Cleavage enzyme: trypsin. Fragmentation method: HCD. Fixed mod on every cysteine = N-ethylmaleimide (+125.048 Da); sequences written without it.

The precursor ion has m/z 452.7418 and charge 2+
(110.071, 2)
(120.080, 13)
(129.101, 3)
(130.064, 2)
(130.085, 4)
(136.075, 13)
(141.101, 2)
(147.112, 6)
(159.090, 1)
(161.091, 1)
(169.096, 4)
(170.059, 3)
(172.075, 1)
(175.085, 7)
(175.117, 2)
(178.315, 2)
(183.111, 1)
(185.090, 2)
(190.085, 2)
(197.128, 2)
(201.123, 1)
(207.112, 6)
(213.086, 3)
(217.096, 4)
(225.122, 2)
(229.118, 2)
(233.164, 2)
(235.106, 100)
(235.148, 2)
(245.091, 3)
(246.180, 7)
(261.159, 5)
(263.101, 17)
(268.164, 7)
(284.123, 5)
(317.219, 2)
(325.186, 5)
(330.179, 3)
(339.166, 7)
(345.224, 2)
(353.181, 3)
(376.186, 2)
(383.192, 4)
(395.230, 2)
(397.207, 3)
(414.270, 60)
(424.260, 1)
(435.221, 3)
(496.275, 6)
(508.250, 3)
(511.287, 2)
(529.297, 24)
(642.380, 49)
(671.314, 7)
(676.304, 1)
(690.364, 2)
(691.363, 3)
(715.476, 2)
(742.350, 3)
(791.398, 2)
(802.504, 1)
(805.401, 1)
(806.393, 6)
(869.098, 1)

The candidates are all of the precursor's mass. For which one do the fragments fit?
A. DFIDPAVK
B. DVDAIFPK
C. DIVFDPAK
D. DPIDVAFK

The answer is A.

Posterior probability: 0.99
What each peak is: imm(F) 120.080, y1-H2O 129.101, y1-NH3 130.085, int PA-CO 141.101, y1 147.112, int PA 169.096, int DP-CO 185.090, int ID-CO 201.123, int DP 213.086, int ID 229.118, int FI-CO 233.164, a2 235.106, b2-H2O 245.091, y2 246.180, int FI 261.159, b2 263.101, int PAV 268.164, int DPA 284.123, y3 317.219, b3 376.186, int DPAV 383.192, y7++ 395.230, int IDPA 397.207, y4 414.270, y5-H2O 511.287, y5 529.297, y6 642.380